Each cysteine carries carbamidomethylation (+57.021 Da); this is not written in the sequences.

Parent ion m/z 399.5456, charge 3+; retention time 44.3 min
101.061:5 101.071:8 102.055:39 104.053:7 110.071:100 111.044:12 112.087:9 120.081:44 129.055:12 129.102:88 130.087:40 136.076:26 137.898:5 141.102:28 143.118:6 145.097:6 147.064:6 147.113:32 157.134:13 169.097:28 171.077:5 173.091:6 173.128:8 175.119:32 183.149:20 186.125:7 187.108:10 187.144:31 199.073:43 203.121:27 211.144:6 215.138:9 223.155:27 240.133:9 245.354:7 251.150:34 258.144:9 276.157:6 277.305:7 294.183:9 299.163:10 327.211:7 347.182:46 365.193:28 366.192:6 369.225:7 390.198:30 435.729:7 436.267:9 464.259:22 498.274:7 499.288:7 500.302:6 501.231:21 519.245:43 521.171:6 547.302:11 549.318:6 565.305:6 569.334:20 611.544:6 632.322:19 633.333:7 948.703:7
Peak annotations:
imm(E): 102.055
imm(H): 110.071
y1-H2O: 129.102
y1-NH3: 130.087
y1: 147.113
TI-CO internal: 187.144
TI internal: 215.138
a2: 223.155
b2: 251.150
y2-H2O: 258.144
y2: 276.157
b3-H2O: 347.182
b3: 365.193
y4: 390.198
a4: 436.267
b4: 464.259
y5-H2O: 501.231
y5: 519.245
b5-H2O: 547.302
b5: 565.305
y6: 632.322
Candidate: HINVTIEGGEK, 99%
Modified residues: none
Monoisotopic mass: 1195.6197 Da
Precursor error: -3.9 ppm
Matched intensity: 56%
Backbone bonds with an ion: 8 of 10
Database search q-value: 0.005
Protein: Multidrug resistance-associated protein 1 (Abcc1, O35379)
Residues: 1309-1319
Neutral mass: 1195.615 Da
Residues whose order the peaks leave open: H1-I2

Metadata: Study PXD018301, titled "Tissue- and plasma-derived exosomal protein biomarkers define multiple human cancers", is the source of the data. The study's record names Homo sapiens and Mus musculus. The sample: strain: Pan02 (pancreatic cancer cell line); material: exosomes from cell culture supernatant; extract: sequential ultracentrifugation, tryptic digest. The protease here was trypsin. Peptide fragmentation: HCD.